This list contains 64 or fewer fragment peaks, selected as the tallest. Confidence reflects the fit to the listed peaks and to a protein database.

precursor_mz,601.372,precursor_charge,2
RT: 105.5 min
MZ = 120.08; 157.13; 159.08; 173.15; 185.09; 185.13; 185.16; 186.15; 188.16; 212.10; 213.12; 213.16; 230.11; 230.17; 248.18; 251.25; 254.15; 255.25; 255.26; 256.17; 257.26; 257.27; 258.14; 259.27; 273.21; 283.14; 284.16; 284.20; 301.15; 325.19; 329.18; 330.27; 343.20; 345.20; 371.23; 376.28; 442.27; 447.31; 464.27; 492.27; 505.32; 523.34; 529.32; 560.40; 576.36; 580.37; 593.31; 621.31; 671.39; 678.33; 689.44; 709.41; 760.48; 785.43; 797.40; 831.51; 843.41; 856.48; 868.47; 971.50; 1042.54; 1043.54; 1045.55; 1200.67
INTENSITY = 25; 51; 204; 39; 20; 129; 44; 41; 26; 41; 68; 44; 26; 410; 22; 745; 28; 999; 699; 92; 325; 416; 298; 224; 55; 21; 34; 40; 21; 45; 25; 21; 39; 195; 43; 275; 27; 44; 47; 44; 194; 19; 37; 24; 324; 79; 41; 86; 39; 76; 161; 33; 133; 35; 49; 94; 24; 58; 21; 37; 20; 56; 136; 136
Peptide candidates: {"SAVLAALAEK[+229.1629]": 0.99}
Elemental formula: C51[13C]4H97N12[15N]O16 | Matched intensity: 29% | Cleavages seen: 8 of 9 | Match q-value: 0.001 | Precursor neutral mass: 1200.729 Da
Peak annotations: 159.08 [b2], 230.17 [intact tag], 256.17 [internal LAA], 258.14 [b3], 284.20 [internal AVL], 371.23 [b4], 376.28 [y1], 442.27 [b5], 505.32 [y2], 576.36 [y3], 689.44 [y4], 760.48 [y5], 831.51 [y6]

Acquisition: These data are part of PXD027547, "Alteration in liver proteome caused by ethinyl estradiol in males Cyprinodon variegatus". Derived from Cyprinodon variegatus. The sample: run type: fraction series; material: liver; sex: male; TMT mix: 5 ethinyl estradiol 100 ng/L pools and 5 solvent control (DMSO) pools; time: 7 days exposure. The digestion used trypsin. Mass spectrometer: LTQ Orbitrap Elite.